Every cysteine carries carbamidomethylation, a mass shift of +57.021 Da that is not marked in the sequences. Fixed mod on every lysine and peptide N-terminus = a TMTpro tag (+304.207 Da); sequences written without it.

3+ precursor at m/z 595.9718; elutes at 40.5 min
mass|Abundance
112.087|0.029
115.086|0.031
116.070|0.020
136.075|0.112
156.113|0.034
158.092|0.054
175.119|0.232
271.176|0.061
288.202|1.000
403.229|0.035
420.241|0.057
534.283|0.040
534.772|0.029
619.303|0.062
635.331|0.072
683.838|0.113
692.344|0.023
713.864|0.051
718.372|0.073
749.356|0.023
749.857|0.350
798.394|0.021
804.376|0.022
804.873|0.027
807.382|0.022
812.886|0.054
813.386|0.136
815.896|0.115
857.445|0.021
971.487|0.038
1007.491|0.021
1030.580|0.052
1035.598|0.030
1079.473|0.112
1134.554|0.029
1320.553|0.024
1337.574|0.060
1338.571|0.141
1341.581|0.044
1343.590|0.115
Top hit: DNTYNRVSEDLR 99%
Mods: only the fixed ones
Error: -2.4 ppm
Share of listed intensity explained: 68%
Bond coverage: 9 of 11
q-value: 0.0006
Stretches of unproven order: N5-R6, S8-E9
Peak assignments: 112.087 = Imm-R-NH3; 136.075 = Imm-Y; 158.092 = y1-NH3; 175.119 = y1; 271.176 = y2-NH3; 288.202 = y2; 403.229 = y3; 420.241 = b1; 534.283 = b2; 534.772 = b6^2; 619.303 = y5; 635.331 = b3; 683.838 = y11^2; 692.344 = b9^2; 718.372 = y6; 749.857 = b10^2; 798.394 = b4; 857.445 = y7-NH3; 971.487 = y8-NH3; 1134.554 = y9-NH3

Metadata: The sample under study is from Homo sapiens. The digest was prepared with trypsin. Mass spectrometer Orbitrap Exploris 480, fragmentation HCD.